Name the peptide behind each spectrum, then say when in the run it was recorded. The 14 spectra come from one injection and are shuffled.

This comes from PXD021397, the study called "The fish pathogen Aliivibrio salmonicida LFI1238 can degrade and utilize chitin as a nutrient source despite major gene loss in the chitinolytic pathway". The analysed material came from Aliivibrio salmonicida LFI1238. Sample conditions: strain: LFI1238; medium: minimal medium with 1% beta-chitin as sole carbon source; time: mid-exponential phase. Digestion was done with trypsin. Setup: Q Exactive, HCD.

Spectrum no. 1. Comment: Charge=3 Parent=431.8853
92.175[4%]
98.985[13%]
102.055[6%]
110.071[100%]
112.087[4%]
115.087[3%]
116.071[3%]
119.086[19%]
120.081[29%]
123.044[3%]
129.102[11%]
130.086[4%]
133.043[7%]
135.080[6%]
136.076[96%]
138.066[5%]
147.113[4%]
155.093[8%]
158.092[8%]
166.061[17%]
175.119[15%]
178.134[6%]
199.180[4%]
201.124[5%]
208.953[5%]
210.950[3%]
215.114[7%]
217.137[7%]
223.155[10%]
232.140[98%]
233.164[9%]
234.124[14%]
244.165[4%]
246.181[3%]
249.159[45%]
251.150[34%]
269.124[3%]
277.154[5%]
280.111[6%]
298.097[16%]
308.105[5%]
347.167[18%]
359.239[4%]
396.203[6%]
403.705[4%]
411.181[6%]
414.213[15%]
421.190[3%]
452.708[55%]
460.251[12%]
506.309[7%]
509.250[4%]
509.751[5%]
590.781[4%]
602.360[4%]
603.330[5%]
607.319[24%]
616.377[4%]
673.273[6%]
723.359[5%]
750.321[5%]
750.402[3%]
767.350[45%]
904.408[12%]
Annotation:
175.119  y1+
232.140  y2+
347.167  y3+
460.251  y4+
607.319  y5+
767.350  y6+
904.408  y7+
452.708  y7++
509.250  y8++
590.781  y9++
277.154  b2+
158.092  y1-NH3+
215.114  y2-NH3+
750.321  y6-NH3+
249.159  a2+
223.155  int(LH-CO)
251.150  int(LH)
280.111  int(C[+57.0215]F-CO)
298.097  int(HC[+57.0215])
308.105  int(C[+57.0215]F)
411.181  int(LHC[+57.0215])
414.213  int(YLH)
421.190  int(C[+57.0215]FL)
110.071  immonium H
112.087  immonium R-NH3
120.081  immonium F
133.043  immonium C(cam)
136.076  immonium Y
509.751  y8++ M+1
Plausible peptides:
- IYLHC[+57.0215]FLDGR (confidence 99%)
tR = 30.1 min

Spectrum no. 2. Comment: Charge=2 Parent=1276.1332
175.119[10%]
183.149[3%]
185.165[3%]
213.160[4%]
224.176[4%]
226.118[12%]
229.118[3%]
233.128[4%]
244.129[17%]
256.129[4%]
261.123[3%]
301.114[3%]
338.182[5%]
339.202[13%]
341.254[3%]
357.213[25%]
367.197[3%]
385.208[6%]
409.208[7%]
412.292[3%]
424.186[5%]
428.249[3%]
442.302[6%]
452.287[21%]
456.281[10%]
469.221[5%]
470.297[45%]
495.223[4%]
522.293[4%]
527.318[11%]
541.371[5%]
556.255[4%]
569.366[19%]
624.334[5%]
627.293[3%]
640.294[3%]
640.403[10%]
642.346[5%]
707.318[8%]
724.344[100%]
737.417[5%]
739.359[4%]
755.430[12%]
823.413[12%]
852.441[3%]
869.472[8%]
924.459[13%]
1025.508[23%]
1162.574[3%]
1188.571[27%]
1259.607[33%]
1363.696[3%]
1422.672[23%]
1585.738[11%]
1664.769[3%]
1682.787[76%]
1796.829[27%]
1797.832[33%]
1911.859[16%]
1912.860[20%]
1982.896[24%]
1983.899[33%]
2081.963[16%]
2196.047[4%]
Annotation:
175.119  y1+
338.182  y2+
469.221  y3+
556.255  y4+
627.293  y5+
724.344  y6+
823.413  y7+
924.459  y8+
1025.508  y9+
1188.571  y10+
1259.607  y11+
1422.672  y12+
1585.738  y13+
1682.787  y14+
1796.829  y15+
1911.859  y16+
1982.896  y17+
2081.963  y18+
229.118  b2+
357.213  b3+
470.297  b4+
569.366  b5+
640.403  b6+
755.430  b7+
869.472  b8+
1363.696  b12+
707.318  y6-NH3+
1664.769  y14-H2O+
339.202  b3-H2O+
452.287  b4-H2O+
737.417  b7-H2O+
852.441  b8-NH3+
442.302  a4+
541.371  a5+
185.165  int(IV-CO)
213.160  int(IV)
233.128  int(PY-CO)
244.129  int(DK)
256.129  int(PAS)
261.123  int(PY)
301.114  int(ADN)
341.254  int(KIV)
412.292  int(KIVA)
424.186  int(PYY)
456.281  int(DKIV)
495.223  int(PYYA)
1797.832  y15+ M+1
1912.860  y16+ M+1
1983.899  y17+ M+1
Plausible peptides:
- IDKIVADNPYYAYTTVPASMYR (confidence 99%)
tR = 41.3 min

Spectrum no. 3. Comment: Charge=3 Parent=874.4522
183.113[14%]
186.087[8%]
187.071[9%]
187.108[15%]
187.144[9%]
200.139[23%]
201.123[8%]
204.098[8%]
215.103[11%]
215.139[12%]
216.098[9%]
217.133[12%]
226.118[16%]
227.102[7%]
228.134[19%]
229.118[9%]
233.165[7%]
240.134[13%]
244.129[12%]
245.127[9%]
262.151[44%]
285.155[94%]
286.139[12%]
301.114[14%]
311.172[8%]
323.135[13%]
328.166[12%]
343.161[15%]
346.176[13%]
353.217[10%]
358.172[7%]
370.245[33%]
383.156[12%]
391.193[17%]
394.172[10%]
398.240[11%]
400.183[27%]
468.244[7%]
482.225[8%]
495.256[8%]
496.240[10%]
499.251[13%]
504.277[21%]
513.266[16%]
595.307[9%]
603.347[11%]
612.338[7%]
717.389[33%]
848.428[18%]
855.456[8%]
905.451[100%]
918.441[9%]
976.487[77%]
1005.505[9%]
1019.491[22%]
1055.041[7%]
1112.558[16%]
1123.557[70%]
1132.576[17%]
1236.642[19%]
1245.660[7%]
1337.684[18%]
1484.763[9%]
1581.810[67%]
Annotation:
262.151  y2+
391.193  y3+
504.277  y4+
603.347  y5+
717.389  y6+
848.428  y7+
905.451  y8+
976.487  y9+
1123.557  y10+
1236.642  y11+
1337.684  y12+
1484.763  y13+
1581.810  y14+
855.456  y15++
1005.505  y18++
1055.041  y19++
1112.558  y20++
285.155  b3+
398.240  b4+
513.266  b5+
612.338  b6+
245.127  y2-NH3+
244.129  y4-NH3++
495.256  b5-H2O+
496.240  b5-NH3+
595.307  b6-NH3+
370.245  a4+
186.087  int(AN)
187.108  int(DV-CO)
187.144  int(TL-CO)
200.139  int(NI-CO)
201.123  int(ID-CO)
215.103  int(DV)
215.139  int(TL)
228.134  int(NI)
229.118  int(ID)
286.139  int(DVA)
301.114  int(AND)
328.166  int(PFT-H2O)
343.161  int(NID)
346.176  int(PFT)
358.172  int(NDK)
400.183  int(GNID)
Plausible peptides:
- IGNIDVANDKPFTLFAGMNVLESR (confidence 99%)
tR = 55.6 min

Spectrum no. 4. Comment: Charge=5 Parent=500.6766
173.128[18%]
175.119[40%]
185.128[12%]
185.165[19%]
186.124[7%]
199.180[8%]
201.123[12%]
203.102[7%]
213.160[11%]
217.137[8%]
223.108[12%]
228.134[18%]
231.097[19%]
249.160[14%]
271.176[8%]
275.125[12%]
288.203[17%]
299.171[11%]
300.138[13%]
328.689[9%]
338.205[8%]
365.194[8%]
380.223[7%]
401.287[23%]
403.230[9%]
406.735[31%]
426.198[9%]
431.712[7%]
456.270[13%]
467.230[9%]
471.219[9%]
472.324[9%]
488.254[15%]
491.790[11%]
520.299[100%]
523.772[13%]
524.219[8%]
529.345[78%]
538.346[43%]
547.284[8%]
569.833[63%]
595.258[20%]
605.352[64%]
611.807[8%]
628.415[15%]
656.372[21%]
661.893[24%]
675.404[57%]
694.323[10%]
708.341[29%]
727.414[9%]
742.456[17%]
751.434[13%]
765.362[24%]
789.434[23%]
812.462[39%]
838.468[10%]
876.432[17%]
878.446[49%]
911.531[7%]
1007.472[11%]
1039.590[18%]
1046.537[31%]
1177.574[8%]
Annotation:
175.119  y1+
288.203  y2+
401.287  y3+
538.346  y4+
675.404  y5+
338.205  y5++
812.462  y6+
406.735  y6++
911.531  y7+
456.270  y7++
491.790  y8++
1039.590  y9+
520.299  y9++
569.833  y10++
380.223  y10+++
605.352  y11++
661.893  y12++
727.414  y13++
694.323  b7+
765.362  b8+
878.446  b9+
488.254  b10++
1046.537  b11+
523.772  b11++
1177.574  b12+
271.176  y2-NH3+
185.128  int(AI)
228.134  int(AVG)
275.125  int(HH)
299.171  int(AVGA)
300.138  int(PAM)
365.194  int(GAVH)
Plausible peptides:
- AVNSNHAAIPAMLAVGAVHHHLIR (confidence 99%)
tR = 26.6 min

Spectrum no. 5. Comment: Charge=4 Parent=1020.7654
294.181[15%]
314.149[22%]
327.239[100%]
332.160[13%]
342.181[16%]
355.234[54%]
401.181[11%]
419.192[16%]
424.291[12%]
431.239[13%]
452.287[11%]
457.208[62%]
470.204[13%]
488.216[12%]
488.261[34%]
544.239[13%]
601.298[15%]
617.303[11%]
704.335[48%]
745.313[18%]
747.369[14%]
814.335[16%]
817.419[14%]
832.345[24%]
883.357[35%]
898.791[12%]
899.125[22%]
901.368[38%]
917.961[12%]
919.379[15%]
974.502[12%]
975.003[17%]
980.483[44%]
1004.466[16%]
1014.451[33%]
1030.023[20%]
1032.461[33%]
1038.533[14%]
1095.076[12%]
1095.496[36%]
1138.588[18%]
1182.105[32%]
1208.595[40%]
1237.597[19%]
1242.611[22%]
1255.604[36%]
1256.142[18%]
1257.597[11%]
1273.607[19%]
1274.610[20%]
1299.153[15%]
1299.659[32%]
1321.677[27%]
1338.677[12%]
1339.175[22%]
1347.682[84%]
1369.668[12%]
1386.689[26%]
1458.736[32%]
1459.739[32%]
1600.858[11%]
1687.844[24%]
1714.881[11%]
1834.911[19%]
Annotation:
294.181  y2+
431.239  y3+
488.261  y4+
617.303  y5+
704.335  y6+
817.419  y7+
980.483  y8+
1208.595  y10+
1321.677  y11+
1458.736  y12+
1687.844  y14+
1834.911  y15+
917.961  y15++
974.502  y16++
1038.533  y17++
1095.076  y18++
1138.588  y19++
1182.105  y20++
1299.153  y22++
1347.682  y23++
898.791  y23+++
1242.611  y33+++
355.234  b4+
452.287  b5+
1273.607  b13+
1386.689  b14+
1030.023  y17-NH3++
1338.677  y23-H2O++
1339.175  y23-NH3++
1255.604  b13-H2O+
1369.668  b14-NH3+
327.239  a4+
424.291  a5+
314.149  int(PSF-H2O)
332.160  int(PSF)
342.181  int(PPF)
419.192  int(PSFS)
457.208  int(PPFD)
544.239  int(PPFDS)
899.125  y23+++ M+1
975.003  y16++ M+1
1274.610  b13+ M+1
1299.659  y22++ M+1
1459.739  y12+ M+1
Plausible peptides:
- LAGLPPFDSSNSSLPSFSSIQLFTQHLIDYISEGHFK (confidence 99%)
tR = 76.9 min

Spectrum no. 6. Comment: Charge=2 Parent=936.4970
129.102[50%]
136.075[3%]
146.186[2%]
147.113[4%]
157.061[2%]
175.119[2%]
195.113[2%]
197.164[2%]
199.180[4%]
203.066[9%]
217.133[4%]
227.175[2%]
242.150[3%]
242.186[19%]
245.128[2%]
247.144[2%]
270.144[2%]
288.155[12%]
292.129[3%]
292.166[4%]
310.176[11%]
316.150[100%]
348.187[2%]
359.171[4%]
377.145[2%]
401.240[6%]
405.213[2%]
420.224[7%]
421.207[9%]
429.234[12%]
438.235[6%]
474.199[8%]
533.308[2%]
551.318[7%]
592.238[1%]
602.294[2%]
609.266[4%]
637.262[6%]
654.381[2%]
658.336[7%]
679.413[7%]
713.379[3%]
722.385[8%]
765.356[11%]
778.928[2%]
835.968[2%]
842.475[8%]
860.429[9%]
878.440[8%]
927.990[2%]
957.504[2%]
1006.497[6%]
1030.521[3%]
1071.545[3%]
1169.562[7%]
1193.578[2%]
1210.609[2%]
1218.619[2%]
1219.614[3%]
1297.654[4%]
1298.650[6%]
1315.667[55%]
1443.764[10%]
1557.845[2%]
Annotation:
147.113  y1+
310.176  y2+
438.235  y3+
551.318  y4+
679.413  y5+
842.475  y6+
957.504  y7+
1071.545  y8+
1218.619  y9+
1315.667  y10+
658.336  y10++
1443.764  y11+
722.385  y11++
778.928  y12++
203.066  b2+
316.150  b3+
429.234  b4+
654.381  b6+
1030.521  b9+
1193.578  b10+
129.102  y1-H2O+
292.166  y2-H2O+
420.224  y3-H2O+
421.207  y3-NH3+
533.308  y4-H2O+
1297.654  y10-H2O+
1298.650  y10-NH3+
713.379  y11-H2O++
288.155  a3+
401.240  a4+
927.990  p-NH3++
199.180  int(II-CO)
217.133  int(PF-CO)
227.175  int(II)
242.150  int(IQ)
242.186  int(IK)
245.128  int(PF)
292.129  int(QY)
359.171  int(PFN)
377.145  int(FND)
405.213  int(IQY)
474.199  int(PFND)
637.262  int(PFNDY)
765.356  int(PFNDYK)
136.075  immonium Y
1219.614  y9+ M+1
Plausible peptides:
- SDIIKPFNDYKIQYK (confidence 99%)
tR = 28.4 min

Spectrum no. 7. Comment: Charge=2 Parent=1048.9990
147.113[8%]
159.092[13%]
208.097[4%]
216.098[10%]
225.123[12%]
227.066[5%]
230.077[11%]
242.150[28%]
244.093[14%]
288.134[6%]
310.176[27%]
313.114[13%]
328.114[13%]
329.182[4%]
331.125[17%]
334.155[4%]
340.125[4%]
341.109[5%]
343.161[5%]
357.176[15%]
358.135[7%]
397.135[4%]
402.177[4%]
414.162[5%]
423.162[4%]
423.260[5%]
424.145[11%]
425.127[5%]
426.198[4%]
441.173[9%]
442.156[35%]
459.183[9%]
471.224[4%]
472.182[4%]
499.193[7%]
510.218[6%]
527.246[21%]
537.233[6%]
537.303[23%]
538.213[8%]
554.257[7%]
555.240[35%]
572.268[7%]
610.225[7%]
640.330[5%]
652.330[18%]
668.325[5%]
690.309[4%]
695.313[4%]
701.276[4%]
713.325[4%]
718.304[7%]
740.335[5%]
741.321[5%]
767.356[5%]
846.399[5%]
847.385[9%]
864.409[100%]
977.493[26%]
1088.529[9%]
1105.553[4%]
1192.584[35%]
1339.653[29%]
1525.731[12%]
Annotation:
147.113  y1+
310.176  y2+
423.260  y3+
537.303  y4+
652.330  y5+
767.356  y6+
864.409  y7+
977.493  y8+
1105.553  y9+
1192.584  y10+
1339.653  y11+
1525.731  y12+
242.150  b2+
357.176  b3+
471.224  b4+
572.268  b5+
846.399  y7-H2O+
847.385  y7-NH3+
1088.529  y9-NH3+
225.123  b2-NH3+
554.257  b5-H2O+
555.240  b5-NH3+
740.335  b6-H2O+
741.321  b6-NH3+
329.182  a3+
216.098  int(NT)
230.077  int(DN)
244.093  int(QD)
288.134  int(TW)
313.114  int(DNT-H2O)
328.114  int(PDD)
331.125  int(DNT)
334.155  int(WF)
343.161  int(DNI)
358.135  int(QDN)
402.177  int(NTW)
442.156  int(PDDN)
459.183  int(QDNT)
718.304  int(PDDNIY)
159.092  immonium W
Plausible peptides:
- IQDNTWFSQLPDDNIYK (confidence 99%)
tR = 48.7 min

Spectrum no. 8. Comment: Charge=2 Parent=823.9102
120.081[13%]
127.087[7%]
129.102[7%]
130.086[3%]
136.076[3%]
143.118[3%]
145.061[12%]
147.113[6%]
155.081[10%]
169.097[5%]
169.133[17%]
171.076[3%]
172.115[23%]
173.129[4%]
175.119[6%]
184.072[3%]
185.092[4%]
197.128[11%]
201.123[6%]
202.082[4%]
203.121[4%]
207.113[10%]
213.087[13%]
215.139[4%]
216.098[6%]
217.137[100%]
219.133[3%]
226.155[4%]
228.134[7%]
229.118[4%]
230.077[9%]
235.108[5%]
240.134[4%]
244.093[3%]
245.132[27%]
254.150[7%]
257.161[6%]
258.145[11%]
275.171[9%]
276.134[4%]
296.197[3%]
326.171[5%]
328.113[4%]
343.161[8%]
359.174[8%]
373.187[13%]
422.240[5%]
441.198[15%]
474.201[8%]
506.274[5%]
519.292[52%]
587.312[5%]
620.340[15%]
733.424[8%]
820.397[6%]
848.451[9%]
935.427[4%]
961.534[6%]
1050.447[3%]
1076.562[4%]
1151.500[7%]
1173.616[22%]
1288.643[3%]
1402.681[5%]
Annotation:
147.113  y1+
275.171  y2+
422.240  y3+
519.292  y4+
620.340  y5+
733.424  y6+
848.451  y7+
961.534  y8+
1076.562  y9+
1173.616  y10+
587.312  y10++
1288.643  y11+
1402.681  y12+
245.132  b2+
359.174  b3+
474.201  b4+
129.102  y1-H2O+
130.086  y1-NH3+
257.161  y2-H2O+
258.145  y2-NH3+
217.137  a2+
185.092  int(DP-CO)
197.128  int(IT-H2O)
201.123  int(DL-CO)
202.082  int(ND-CO)
213.087  int(DP)
215.139  int(IT)
228.134  int(IN)
229.118  int(DL)
230.077  int(ND)
276.134  int(FQ)
326.171  int(PDL)
328.113  int(DPD)
343.161  int(IND)
373.187  int(PFQ)
441.198  int(DPDL)
120.081  immonium F
Plausible peptides:
- MINDPDLDITPFQK (confidence 99%)
tR = 43.9 min

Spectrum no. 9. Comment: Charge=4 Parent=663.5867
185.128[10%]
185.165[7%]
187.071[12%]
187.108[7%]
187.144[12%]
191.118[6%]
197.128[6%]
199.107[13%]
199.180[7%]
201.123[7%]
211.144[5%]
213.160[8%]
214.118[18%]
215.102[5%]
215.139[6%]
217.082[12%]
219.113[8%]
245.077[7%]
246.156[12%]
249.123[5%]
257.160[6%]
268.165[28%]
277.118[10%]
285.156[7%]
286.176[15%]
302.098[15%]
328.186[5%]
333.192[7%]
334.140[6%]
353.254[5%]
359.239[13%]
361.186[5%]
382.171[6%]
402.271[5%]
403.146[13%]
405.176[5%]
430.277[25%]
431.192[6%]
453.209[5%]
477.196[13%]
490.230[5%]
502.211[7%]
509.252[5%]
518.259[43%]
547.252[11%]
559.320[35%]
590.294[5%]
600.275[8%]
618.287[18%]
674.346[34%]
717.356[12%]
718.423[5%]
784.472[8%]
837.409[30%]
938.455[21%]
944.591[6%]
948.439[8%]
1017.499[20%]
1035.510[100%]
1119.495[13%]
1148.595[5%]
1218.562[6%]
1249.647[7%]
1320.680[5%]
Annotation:
246.156  y2+
359.239  y3+
430.277  y4+
559.320  y5+
674.346  y6+
837.409  y7+
938.455  y8+
1035.510  y9+
518.259  y9++
1148.595  y10+
1249.647  y11+
1320.680  y12+
214.118  b3+
361.186  b4+
490.230  b5+
547.252  b6+
618.287  b7+
717.356  b8+
1119.495  b12+
1218.562  b13+
1017.499  y9-H2O+
509.252  y9-H2O++
600.275  b7-H2O+
333.192  a4+
590.294  a7+
185.128  int(LA)
185.165  int(VL-CO)
187.071  int(EG)
187.108  int(DV-CO)
187.144  int(TL-CO)
191.118  int(AF-CO)
197.128  int(TL-H2O)
199.107  int(PT)
201.123  int(VT)
211.144  int(LP)
213.160  int(VL)
215.102  int(DV)
215.139  int(TL)
217.082  int(TD)
219.113  int(AF)
245.077  int(DE)
249.123  int(FE-CO)
268.165  int(LAT-H2O)
277.118  int(FE)
286.176  int(LAT)
302.098  int(DAD)
328.186  int(DVL)
334.140  int(FEG)
403.146  int(TDAD)
405.176  int(AFEG)
477.196  int(PTYD)
Plausible peptides:
- AAAFEGAVTDADVLATLPTYDEAIAR (confidence 99%)
tR = 58.2 min

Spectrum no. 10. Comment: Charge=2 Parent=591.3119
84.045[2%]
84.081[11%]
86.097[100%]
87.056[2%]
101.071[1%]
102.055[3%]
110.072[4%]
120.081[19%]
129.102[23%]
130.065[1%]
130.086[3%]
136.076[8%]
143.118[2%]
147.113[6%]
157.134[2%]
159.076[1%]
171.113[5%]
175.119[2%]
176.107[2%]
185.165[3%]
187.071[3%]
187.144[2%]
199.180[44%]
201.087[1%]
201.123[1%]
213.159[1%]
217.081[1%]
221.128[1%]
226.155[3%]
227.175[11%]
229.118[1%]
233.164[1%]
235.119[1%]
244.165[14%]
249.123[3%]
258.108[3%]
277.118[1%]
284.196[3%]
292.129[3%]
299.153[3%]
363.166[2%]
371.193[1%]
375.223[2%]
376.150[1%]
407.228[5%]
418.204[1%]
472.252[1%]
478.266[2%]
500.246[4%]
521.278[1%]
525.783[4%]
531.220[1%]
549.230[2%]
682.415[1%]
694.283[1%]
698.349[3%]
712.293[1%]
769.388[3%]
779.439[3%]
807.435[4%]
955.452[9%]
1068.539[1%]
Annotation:
147.113  y1+
244.165  y2+
407.228  y3+
478.266  y4+
698.349  y6+
769.388  y7+
955.452  y9+
1068.539  y10+
227.175  b2+
284.196  b3+
129.102  y1-H2O+
130.086  y1-NH3+
226.155  y2-H2O+
199.180  a2+
143.118  int(LG-CO)
159.076  int(GE-CO)
171.113  int(LG)
187.071  int(GE)
201.087  int(EA)
258.108  int(GEA)
292.129  int(AGY)
363.166  int(AGYA)
371.193  int(LGEA)
84.045  immonium E-H2O
84.081  immonium K-NH3
86.097  immonium L/I
102.055  immonium E
136.076  immonium Y
Plausible peptides:
- ILGEAGYAYPK (confidence 99%)
tR = 25.1 min

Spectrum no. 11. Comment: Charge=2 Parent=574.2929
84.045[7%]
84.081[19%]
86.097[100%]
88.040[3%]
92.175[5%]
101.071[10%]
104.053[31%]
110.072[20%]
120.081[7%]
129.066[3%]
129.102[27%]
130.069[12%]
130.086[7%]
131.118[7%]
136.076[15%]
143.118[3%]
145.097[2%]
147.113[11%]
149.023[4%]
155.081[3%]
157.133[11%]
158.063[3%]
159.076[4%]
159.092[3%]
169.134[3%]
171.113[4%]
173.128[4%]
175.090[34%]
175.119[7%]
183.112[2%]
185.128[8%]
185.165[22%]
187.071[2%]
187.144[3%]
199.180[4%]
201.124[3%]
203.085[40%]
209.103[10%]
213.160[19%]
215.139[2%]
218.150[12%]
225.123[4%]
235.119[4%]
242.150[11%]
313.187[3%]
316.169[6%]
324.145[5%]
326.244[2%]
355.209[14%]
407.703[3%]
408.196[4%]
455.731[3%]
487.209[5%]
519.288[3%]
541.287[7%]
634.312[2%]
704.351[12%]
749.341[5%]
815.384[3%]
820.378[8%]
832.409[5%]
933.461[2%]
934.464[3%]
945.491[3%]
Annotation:
147.113  y1+
218.150  y2+
355.209  y3+
541.287  y4+
704.351  y5+
832.409  y6+
945.491  y7+
203.085  b2+
316.169  b3+
129.102  y1-H2O+
130.086  y1-NH3+
201.124  y2-NH3+
815.384  y6-NH3+
408.196  y6-NH3++
175.090  a2+
157.133  int(AL-CO)
185.128  int(AL)
209.103  int(HA)
242.150  int(LQ)
313.187  int(ALQ)
324.145  int(WH)
487.209  int(YWH)
84.045  immonium Q-NH3
84.081  immonium K-NH3
86.097  immonium L/I
101.071  immonium Q
104.053  immonium M
110.072  immonium H
136.076  immonium Y
159.092  immonium W
Plausible peptides:
- MALQYWHAK (confidence 90%)
tR = 21.6 min

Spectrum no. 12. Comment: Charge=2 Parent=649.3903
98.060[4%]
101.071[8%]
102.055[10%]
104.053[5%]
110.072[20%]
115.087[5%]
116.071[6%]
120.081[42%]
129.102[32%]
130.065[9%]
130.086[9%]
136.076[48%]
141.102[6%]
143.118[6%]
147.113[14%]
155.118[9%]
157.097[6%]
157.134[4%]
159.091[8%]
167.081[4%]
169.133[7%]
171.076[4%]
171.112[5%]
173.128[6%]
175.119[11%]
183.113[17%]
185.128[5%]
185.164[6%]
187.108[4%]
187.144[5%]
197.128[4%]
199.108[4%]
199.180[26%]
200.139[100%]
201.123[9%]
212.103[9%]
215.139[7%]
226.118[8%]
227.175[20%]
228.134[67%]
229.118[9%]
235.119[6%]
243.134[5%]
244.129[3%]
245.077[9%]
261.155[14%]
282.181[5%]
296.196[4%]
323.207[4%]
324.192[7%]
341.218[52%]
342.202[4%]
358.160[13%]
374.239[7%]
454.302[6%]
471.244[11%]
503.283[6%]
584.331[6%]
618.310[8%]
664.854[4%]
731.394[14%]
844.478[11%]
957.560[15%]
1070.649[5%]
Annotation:
147.113  y1+
261.155  y2+
374.239  y3+
503.283  y4+
618.310  y5+
731.394  y6+
844.478  y7+
957.560  y8+
1070.649  y9+
228.134  b2+
341.218  b3+
454.302  b4+
129.102  y1-H2O+
130.086  y1-NH3+
244.129  y2-NH3+
323.207  b3-H2O+
324.192  b3-NH3+
200.139  a2+
199.180  int(LI-CO)
201.123  int(ID-CO)
215.139  int(EL-CO)
227.175  int(LI)
229.118  int(ID)
243.134  int(EL)
245.077  int(DE)
342.202  int(IID)
358.160  int(IDE)
471.244  int(IIDE)
102.055  immonium E
Plausible peptides:
- NLILIIDELNK (confidence 99%)
tR = 54.6 min

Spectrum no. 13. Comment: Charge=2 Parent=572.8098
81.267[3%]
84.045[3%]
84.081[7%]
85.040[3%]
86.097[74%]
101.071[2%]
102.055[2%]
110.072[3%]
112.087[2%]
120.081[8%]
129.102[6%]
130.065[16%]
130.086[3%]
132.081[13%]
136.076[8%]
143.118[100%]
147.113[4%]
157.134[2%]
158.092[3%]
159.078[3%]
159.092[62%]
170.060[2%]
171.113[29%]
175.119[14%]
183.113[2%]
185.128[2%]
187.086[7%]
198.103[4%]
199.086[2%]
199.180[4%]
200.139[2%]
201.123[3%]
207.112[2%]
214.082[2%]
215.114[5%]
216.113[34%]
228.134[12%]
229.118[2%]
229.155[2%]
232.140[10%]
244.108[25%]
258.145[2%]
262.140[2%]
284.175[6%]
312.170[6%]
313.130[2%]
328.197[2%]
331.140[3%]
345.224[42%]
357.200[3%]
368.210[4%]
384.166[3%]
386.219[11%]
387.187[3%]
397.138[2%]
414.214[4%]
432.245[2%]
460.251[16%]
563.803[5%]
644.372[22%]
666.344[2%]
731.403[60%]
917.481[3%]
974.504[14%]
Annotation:
175.119  y1+
232.140  y2+
345.224  y3+
460.251  y4+
644.372  y6+
731.403  y7+
917.481  y8+
974.504  y9+
171.113  b2+
228.134  b3+
414.214  b4+
158.092  y1-NH3+
215.114  y2-NH3+
328.197  y3-NH3+
357.200  y7-H2O++
143.118  a2+
200.139  a3+
386.219  a4+
563.803  p-H2O++
157.134  int(AI-CO)
159.078  int(SA)
185.128  int(AI)
201.123  int(ID-CO)
216.113  int(GW-CO)
229.118  int(ID)
244.108  int(GW)
313.130  int(GWS-H2O)
331.140  int(GWS)
387.187  int(SAID)
86.097  immonium L/I
112.087  immonium R-NH3
159.092  immonium W
Plausible peptides:
- GIGWSAIDIGR (confidence 99%)
tR = 40.6 min

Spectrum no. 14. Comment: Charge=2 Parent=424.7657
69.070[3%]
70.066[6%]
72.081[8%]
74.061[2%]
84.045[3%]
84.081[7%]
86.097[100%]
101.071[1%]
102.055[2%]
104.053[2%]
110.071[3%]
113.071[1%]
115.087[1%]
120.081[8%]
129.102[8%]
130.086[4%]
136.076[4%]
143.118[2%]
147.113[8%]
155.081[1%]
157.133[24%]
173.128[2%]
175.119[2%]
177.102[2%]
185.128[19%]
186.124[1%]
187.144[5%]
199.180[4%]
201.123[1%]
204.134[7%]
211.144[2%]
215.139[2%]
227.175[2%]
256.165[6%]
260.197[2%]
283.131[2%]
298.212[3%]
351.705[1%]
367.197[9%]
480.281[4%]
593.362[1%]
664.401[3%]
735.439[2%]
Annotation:
147.113  y1+
204.134  y2+
367.197  y3+
480.281  y4+
593.362  y5+
664.401  y6+
735.439  y7+
185.128  b2+
256.165  b3+
129.102  y1-H2O+
130.086  y1-NH3+
186.124  y2-H2O+
157.133  a2+
199.180  int(LL-CO)
227.175  int(LL)
298.212  int(ALL)
84.081  immonium K-NH3
86.097  immonium L/I
136.076  immonium Y
Plausible peptides:
- LAALLYGK (confidence 99%)
tR = 26.6 min